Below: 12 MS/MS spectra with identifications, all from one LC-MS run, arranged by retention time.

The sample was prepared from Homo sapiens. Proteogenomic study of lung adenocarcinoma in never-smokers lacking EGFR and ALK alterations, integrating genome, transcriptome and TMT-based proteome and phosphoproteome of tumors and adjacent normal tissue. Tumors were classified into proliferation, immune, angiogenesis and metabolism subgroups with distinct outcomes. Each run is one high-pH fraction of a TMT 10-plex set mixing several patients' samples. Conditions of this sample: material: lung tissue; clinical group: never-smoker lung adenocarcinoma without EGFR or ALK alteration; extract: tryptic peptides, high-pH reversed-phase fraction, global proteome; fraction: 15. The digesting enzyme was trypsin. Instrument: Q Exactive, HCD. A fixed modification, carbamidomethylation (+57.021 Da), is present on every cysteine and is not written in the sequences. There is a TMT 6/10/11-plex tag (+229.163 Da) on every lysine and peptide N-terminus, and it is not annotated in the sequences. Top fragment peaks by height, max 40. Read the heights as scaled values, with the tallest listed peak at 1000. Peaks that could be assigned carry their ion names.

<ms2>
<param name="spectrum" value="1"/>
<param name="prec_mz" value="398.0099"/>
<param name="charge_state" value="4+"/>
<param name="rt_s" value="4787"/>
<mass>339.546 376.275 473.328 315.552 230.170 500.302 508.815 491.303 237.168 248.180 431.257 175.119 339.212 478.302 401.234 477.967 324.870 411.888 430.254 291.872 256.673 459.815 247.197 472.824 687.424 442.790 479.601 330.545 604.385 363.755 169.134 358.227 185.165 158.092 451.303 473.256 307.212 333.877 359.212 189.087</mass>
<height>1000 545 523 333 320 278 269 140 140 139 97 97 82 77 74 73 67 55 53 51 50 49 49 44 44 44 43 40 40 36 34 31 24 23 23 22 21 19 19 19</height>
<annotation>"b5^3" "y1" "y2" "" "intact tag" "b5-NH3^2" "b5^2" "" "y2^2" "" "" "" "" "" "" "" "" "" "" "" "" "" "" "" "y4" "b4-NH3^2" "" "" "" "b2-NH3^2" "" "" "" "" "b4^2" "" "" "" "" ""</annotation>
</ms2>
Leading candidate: RKGTDVPK at M+1
Estimated probability: 95%
Modifications: only the fixed ones
Calculated mass: 1587.0077 Da
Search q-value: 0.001
Neutral mass: 1588.010 Da (M+1 peak)

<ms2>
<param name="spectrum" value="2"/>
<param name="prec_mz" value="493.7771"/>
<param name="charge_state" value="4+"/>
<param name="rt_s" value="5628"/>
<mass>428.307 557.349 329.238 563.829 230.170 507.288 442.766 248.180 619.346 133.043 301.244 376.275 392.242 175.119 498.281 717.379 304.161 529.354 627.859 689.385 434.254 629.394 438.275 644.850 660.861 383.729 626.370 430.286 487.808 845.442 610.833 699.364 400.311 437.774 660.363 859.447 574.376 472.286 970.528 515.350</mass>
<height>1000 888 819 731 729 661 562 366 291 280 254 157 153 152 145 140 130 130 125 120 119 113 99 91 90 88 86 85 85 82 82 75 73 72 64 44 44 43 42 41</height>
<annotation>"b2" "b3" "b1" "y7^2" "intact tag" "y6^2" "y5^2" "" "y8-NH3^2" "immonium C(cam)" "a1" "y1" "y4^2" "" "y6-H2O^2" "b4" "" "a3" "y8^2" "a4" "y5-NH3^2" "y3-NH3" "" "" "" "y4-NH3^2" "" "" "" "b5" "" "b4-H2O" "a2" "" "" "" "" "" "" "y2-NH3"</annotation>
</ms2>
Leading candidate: VVECQLETHNRK at M+1
Estimated probability: 99%
Modifications: only the fixed ones
Calculated mass: 1970.0773 Da
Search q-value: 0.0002
Protein match: Serine/threonine-protein kinase WNK1 (WNK1, Q9H4A3)
Neutral mass: 1971.079 Da (M+1 peak)

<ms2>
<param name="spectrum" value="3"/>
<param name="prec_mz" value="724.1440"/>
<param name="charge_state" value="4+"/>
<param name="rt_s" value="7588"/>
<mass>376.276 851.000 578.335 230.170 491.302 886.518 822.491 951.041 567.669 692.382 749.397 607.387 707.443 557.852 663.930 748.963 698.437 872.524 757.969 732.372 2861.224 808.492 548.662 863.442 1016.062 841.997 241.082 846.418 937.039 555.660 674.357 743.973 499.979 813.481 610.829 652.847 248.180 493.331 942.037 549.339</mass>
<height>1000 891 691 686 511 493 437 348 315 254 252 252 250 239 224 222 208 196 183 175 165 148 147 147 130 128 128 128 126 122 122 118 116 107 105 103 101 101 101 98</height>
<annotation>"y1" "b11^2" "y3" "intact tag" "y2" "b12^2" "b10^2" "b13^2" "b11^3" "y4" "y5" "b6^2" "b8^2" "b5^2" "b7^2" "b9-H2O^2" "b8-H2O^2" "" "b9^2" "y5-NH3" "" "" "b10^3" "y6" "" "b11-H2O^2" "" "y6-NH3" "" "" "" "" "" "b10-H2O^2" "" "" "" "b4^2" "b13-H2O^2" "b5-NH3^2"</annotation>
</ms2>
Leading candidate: RKLEEVLSTEGAEENGNSDK at M+1
Estimated probability: 99%
Modifications: only the fixed ones
Calculated mass: 2891.5445 Da
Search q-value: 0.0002
Protein match: Protein phosphatase 1G (PPM1G, O15355)
Neutral mass: 2892.547 Da (M+1 peak)

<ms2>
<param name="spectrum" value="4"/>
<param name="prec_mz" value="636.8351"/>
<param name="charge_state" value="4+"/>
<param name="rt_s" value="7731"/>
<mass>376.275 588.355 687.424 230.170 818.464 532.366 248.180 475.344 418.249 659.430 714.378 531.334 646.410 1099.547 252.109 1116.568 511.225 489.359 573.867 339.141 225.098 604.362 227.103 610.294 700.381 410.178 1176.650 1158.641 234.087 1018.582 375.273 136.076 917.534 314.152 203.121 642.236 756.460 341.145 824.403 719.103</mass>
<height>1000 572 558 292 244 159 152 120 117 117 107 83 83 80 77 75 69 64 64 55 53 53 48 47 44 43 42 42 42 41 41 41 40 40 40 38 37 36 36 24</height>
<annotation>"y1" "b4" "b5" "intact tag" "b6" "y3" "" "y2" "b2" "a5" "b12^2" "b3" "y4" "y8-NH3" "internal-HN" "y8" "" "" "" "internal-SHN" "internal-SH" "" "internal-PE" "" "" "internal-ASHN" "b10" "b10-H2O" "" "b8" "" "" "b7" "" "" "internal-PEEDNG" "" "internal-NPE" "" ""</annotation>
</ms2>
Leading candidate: STIGVMVTASHNPEEDNGVK at M+1
Estimated probability: 99%
Modifications: only the fixed ones
Calculated mass: 2542.3103 Da
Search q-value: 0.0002
Protein match: Phosphoacetylglucosamine mutase (PGM3, O95394)
Neutral mass: 2543.311 Da (M+1 peak)

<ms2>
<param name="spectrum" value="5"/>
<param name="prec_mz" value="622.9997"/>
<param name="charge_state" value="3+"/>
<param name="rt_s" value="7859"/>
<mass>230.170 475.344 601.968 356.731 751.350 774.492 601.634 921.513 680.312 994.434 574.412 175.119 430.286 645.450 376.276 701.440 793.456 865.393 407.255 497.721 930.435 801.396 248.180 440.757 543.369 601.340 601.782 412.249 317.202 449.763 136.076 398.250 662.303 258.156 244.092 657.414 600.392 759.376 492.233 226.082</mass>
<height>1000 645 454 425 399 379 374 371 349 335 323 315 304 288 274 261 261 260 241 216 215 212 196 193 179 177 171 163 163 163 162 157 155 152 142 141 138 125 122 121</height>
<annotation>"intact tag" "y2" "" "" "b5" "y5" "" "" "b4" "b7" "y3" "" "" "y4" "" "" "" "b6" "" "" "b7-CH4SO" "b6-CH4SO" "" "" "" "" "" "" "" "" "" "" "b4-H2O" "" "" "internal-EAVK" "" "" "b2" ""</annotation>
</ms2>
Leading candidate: M[Oxidation]DSTANEVEAVKV
Estimated probability: 99%
Modifications: oxidation on M1
Calculated mass: 1865.9810 Da
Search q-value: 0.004
Protein match: Protein disulfide-isomerase (P4HB, P07237)
Neutral mass: 1865.977 Da

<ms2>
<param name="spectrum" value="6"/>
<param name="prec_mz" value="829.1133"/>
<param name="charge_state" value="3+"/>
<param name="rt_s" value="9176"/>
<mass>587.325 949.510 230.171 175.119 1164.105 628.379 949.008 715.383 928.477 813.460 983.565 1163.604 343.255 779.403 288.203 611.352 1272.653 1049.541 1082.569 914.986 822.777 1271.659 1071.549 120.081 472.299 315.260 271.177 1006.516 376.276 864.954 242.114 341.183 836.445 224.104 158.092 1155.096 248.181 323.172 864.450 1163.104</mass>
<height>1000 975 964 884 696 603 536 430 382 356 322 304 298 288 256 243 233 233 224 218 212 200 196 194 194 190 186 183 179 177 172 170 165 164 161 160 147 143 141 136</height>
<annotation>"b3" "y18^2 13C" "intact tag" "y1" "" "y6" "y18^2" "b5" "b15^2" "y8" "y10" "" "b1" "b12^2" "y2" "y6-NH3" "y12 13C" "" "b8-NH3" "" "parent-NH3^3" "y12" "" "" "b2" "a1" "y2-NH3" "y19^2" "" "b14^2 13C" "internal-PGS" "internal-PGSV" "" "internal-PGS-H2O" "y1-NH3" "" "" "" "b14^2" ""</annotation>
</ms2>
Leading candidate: LEDAGVRELCQGLGQPGSVLR at M+2
Estimated probability: 99%
Modifications: only the fixed ones
Calculated mass: 2482.3165 Da
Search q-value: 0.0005
Protein match: Ribonuclease inhibitor (RNH1, P13489)
Neutral mass: 2484.318 Da (M+2 peak)

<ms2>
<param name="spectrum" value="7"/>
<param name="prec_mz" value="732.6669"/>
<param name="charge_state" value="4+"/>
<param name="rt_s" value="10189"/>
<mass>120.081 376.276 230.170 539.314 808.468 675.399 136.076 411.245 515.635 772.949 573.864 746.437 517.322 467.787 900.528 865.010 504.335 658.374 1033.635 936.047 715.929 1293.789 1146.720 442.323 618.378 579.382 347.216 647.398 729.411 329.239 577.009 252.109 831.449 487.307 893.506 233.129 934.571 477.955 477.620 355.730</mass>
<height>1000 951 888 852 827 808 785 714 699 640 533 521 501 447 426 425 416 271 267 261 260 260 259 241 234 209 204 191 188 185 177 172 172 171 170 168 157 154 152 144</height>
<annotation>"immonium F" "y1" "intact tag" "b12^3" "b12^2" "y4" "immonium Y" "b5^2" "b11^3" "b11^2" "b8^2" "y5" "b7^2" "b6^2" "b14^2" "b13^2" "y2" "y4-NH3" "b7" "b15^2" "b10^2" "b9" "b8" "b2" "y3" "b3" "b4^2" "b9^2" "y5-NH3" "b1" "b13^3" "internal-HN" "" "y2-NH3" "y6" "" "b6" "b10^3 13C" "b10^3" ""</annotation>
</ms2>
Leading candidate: VLHNQLVLFHNAIAAYFAGNQK at M+1
Estimated probability: 99%
Modifications: only the fixed ones
Calculated mass: 2925.6383 Da
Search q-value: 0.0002
Protein match: Arfaptin-1 (ARFIP1, P53367)
Neutral mass: 2926.638 Da (M+1 peak)

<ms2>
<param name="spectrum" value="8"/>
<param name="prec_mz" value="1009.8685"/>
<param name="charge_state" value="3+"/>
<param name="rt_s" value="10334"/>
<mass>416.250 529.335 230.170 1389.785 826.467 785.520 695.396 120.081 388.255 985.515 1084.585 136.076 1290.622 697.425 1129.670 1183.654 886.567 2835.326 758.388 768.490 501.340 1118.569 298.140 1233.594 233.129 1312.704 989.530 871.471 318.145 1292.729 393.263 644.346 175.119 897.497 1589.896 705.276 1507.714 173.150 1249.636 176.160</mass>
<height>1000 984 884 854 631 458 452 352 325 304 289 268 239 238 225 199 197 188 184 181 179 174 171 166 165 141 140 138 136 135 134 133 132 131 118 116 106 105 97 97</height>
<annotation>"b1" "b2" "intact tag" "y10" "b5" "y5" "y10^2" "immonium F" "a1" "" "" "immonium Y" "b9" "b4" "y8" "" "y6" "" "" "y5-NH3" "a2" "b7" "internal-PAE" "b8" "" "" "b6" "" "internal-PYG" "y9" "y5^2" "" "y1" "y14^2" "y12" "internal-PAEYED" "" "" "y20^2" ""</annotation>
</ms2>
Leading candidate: WLPAEYEDGFSLPYGWTPGVKR at M+1
Estimated probability: 99%
Modifications: only the fixed ones
Calculated mass: 3025.5744 Da
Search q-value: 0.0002
Protein match: Myeloperoxidase (MPO, P05164)
Neutral mass: 3026.584 Da (M+1 peak)

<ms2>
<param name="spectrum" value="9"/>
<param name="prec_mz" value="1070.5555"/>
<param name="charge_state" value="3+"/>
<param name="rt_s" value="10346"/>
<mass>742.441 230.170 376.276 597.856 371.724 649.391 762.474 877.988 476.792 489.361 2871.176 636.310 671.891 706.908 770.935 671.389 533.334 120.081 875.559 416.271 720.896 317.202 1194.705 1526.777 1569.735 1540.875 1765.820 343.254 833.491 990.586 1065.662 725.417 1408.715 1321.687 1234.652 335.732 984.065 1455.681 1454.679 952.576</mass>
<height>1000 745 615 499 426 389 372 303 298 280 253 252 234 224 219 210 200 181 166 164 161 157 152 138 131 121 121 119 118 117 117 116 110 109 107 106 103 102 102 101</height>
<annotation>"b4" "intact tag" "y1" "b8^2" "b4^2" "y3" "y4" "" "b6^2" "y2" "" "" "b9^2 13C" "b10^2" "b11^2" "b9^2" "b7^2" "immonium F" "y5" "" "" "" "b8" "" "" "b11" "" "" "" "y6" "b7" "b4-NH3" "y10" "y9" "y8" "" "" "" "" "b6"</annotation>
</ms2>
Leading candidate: RIQDPLIEFAQVCSSDEDILCLK at M+2
Estimated probability: 90%
Modifications: only the fixed ones
Calculated mass: 3206.6721 Da
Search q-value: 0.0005
Protein match: Transcription elongation factor SPT6 (SUPT6H, Q7KZ85)
Neutral mass: 3208.645 Da (M+2 peak)

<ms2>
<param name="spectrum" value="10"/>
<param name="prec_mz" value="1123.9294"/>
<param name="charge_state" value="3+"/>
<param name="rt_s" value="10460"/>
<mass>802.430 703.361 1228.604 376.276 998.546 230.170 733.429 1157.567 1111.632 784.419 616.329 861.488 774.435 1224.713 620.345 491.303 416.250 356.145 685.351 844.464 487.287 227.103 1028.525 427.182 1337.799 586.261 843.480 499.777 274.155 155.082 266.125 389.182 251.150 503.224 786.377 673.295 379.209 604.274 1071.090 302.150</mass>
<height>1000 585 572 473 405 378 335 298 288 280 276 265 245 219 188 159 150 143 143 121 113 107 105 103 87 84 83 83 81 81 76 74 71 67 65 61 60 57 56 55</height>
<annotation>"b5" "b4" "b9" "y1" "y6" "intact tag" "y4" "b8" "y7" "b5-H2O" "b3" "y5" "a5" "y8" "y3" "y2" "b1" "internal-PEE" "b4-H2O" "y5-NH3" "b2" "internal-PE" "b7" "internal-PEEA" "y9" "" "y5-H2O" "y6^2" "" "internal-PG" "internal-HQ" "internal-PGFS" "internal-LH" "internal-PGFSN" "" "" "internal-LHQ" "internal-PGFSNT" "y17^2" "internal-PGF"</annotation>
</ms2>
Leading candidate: WAESVPEEAPGFSNTSLIILHQLEDK at M+1
Estimated probability: 98%
Modifications: only the fixed ones
Calculated mass: 3367.7706 Da
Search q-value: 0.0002
Protein match: Nuclear pore complex protein Nup133 (NUP133, Q8WUM0)
Neutral mass: 3368.766 Da (M+1 peak)

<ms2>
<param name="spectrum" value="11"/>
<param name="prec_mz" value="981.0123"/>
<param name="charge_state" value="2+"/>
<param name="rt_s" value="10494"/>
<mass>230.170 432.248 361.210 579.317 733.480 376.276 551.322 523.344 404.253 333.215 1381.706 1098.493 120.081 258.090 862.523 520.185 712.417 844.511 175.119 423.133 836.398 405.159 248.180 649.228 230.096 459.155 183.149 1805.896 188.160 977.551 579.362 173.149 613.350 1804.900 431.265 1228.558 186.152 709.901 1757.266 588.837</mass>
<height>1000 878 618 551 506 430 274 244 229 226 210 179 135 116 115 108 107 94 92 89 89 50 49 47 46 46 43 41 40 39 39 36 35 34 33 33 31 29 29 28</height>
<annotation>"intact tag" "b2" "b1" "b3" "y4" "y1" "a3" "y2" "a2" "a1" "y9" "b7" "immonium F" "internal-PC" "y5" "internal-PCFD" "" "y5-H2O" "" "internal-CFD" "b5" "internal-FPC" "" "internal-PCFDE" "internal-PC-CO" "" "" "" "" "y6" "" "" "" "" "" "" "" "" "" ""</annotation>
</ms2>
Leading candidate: MAFPCFDEPLFK at M+1
Estimated probability: 99%
Modifications: only the fixed ones
Calculated mass: 1959.0040 Da
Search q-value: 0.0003
Protein match: Endoplasmic reticulum aminopeptidase 2 (ERAP2, Q6P179)
Neutral mass: 1960.010 Da (M+1 peak)

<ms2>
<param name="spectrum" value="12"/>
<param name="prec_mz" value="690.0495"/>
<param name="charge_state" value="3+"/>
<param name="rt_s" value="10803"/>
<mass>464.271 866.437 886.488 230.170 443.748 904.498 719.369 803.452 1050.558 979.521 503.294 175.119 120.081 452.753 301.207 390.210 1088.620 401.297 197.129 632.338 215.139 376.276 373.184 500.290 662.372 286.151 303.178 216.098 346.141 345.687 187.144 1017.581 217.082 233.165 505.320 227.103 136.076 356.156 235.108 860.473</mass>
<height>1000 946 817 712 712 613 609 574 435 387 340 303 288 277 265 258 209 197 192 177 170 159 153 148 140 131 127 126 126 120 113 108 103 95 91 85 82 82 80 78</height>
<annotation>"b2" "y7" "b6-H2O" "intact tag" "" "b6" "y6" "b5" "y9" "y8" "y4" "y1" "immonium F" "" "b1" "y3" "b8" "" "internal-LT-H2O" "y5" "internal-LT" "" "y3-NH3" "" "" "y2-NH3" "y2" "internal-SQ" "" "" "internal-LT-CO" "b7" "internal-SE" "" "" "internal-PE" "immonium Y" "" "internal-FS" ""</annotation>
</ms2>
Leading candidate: AYPELTLAIFSEISQR at M+1
Estimated probability: 99%
Modifications: only the fixed ones
Calculated mass: 2066.1251 Da
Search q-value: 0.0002
Protein match: Protein furry homolog-like (FRYL, O94915)
Neutral mass: 2067.127 Da (M+1 peak)